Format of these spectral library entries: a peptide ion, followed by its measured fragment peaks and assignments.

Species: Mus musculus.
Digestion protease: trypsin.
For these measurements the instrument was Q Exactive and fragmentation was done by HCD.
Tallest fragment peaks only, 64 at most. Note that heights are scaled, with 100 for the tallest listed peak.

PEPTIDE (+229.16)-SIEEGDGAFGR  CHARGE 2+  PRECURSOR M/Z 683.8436
[
100.0511 = 3.6
112.0874 = 7.9 <imm. R-NH3>
115.0871 = 5.7
116.0710 = 8.5
120.0811 = 32.8 <imm. F>
157.1086 = 3.6 <y1-H2O>
158.0925 = 20.8 <y1-NH3>
158.1177 = 3.8
172.1082 = 4.7
173.0558 = 3.5 <internal GD>
173.1495 = 5.1
175.1191 = 39.7 <y1>
175.1563 = 3.8
176.1598 = 7.1
186.1532 = 4.7
188.1599 = 8.0
215.1141 = 13.0 <y2-NH3>
230.1704 = 47.8 <cleaved tag>
232.1403 = 4.1 <y2>
286.1514 = 3.7
289.2074 = 11.1 <a1>
317.2023 = 27.4 <b1>
345.1969 = 3.9
359.0286 = 3.8
359.2130 = 5.5
362.1824 = 12.1 <y3-NH3>
402.2918 = 9.1 <a2>
430.2865 = 16.4 <b2>
490.2410 = 4.7 <y5-NH3>
507.2679 = 100.0 <y5>
510.2440 = 3.7
528.2562 = 3.5
531.3345 = 4.9 <a3>
559.3293 = 20.7 <b3>
573.2734 = 3.7
582.2772 = 8.2
591.2822 = 9.8
597.2828 = 5.6
601.3386 = 3.5
606.2869 = 12.1
612.2940 = 6.2
621.2996 = 3.8
627.2975 = 4.3
636.3036 = 8.4
639.2856 = 7.4
660.3772 = 4.0 <a4>
674.8381 = 3.7 <p-H2O^2>
679.3154 = 14.3 <y7>
688.3715 = 12.3 <b4>
745.3897 = 3.9 <b5>
788.4370 = 3.3
808.3577 = 7.6 <y8>
860.4199 = 27.7 <b6>
917.4420 = 14.2 <b7>
937.4030 = 5.4 <y9>
938.4280 = 4.3
960.4838 = 4.4 <a8>
988.4777 = 13.6 <b8>
1050.4850 = 4.7 <y10>
1137.5208 = 3.9
1192.5414 = 4.0
1208.5536 = 4.6
1209.5543 = 11.3
1210.5563 = 12.5
]
Confidence in the match: 99%

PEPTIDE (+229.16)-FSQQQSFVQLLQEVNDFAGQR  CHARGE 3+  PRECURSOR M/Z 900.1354
[
101.0716 = 19.9 <imm. Q>
103.0549 = 8.0
120.0812 = 100.0 <imm. F>
158.0926 = 7.3 <y1-NH3>
160.1010 = 7.7
161.1109 = 10.2
175.1193 = 41.9 <y1>
181.0611 = 5.9
197.1292 = 10.9
198.0877 = 17.5
199.1808 = 7.0
207.1131 = 10.7 <internal SF-CO>
211.1081 = 6.2
214.1555 = 7.6 <internal QL-CO>
219.1493 = 13.4 <internal FV-CO>
228.1346 = 24.5 <internal VQ>
230.1706 = 21.6 <cleaved tag>
235.1081 = 12.8 <internal SF>
240.0980 = 17.5 <internal QE-H2O>
241.0824 = 6.6
242.1500 = 18.6 <internal QL>
247.1447 = 7.7 <internal FV>
257.1245 = 8.3 <internal QQ>
258.1086 = 11.4 <internal QE>
287.6630 = 10.0
296.6688 = 6.3
305.1825 = 9.9
326.1471 = 11.9
343.1754 = 7.6 <y3-NH3>
355.2346 = 5.9 <internal QLL>
360.1994 = 43.0 <y3>
376.2766 = 10.2
377.2392 = 18.1 <b1>
424.7275 = 20.3
431.2367 = 32.3 <y4>
446.2615 = 5.7 <b2-H2O>
450.7241 = 14.5
459.2385 = 71.5
464.2704 = 18.3 <b2>
468.2433 = 18.1
468.7449 = 18.4
481.2979 = 6.2
518.7753 = 9.2
532.7741 = 23.6
564.3350 = 6.1 <a3>
574.3208 = 6.1 <b3-H2O>
578.3054 = 47.0 <y5>
591.8136 = 6.2
592.3297 = 52.3 <b3>
609.3560 = 6.9
693.3327 = 9.5 <y6>
703.3684 = 6.6 <b4-NH3>
711.8838 = 8.9
720.3887 = 40.3 <b4>
807.3741 = 17.2 <y7>
848.4464 = 28.5 <b5>
906.4420 = 18.5 <y8>
917.4711 = 33.8 <b6-H2O>
935.4787 = 23.6 <b6>
1035.4911 = 11.5 <y9>
1054.5499 = 6.5 <a7>
1064.5356 = 8.7 <b7-H2O>
1082.5476 = 22.2 <b7>
1181.6150 = 8.5 <b8>
]
Confidence in the match: 99%